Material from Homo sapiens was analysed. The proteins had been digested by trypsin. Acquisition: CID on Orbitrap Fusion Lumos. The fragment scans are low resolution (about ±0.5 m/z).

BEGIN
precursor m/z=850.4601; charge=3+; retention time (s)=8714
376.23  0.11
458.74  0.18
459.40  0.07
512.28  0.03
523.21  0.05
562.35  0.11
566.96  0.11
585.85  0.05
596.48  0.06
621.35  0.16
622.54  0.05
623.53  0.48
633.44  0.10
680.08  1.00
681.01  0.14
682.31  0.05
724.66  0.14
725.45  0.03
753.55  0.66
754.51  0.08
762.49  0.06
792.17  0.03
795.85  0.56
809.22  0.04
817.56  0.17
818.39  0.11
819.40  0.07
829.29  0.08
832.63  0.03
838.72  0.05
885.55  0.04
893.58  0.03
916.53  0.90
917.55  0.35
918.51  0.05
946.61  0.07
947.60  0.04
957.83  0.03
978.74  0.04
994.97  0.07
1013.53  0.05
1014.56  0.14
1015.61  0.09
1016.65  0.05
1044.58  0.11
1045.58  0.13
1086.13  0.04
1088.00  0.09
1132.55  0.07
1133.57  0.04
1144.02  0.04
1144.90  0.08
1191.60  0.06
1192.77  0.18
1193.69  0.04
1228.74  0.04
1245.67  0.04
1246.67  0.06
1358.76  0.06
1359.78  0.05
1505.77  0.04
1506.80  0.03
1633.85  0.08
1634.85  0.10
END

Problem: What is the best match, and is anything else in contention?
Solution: (+229.16)-DYIPVEGELLFQPGEAWK(+229.16) [secure, 99%]

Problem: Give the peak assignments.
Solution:
* 376.23 = y1
* 562.35 = y2
* 633.44 = y3
* 762.49 = y4
* 916.53 = y6
* 458.74 = y6(2+)
* 1044.58 = y7
* 1191.60 = y8
* 596.48 = y8(2+)
* 621.35 = b3
* 946.61 = b6
* 1132.55 = b8
* 566.96 = b8(2+)
* 1245.67 = b9
* 623.53 = b9(2+)
* 1358.76 = b10
* 680.08 = b10(2+)
* 1505.77 = b11
* 753.55 = b11(2+)
* 1633.85 = b12
* 1088.00 = b17(2+)
* 885.55 = b14-18(2+)
* 817.56 = b5 or b12(2+)
* 622.54 = b3 isotope
* 917.55 = y6 isotope
* 947.60 = b6 isotope
* 1133.57 = b8 isotope
* 1359.78 = b10 isotope
* 1506.80 = b11 isotope

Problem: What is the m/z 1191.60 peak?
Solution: m/z 1191.60 is labelled y8, which refers to the last 8 residues (FQPGEAWK), charge 1+.

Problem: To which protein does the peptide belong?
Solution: Integrin beta-4 (ITGB4, P16144), residues 1038 to 1055.

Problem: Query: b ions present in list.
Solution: b3, b6, b8, b9, b10, b11, b12 and b17.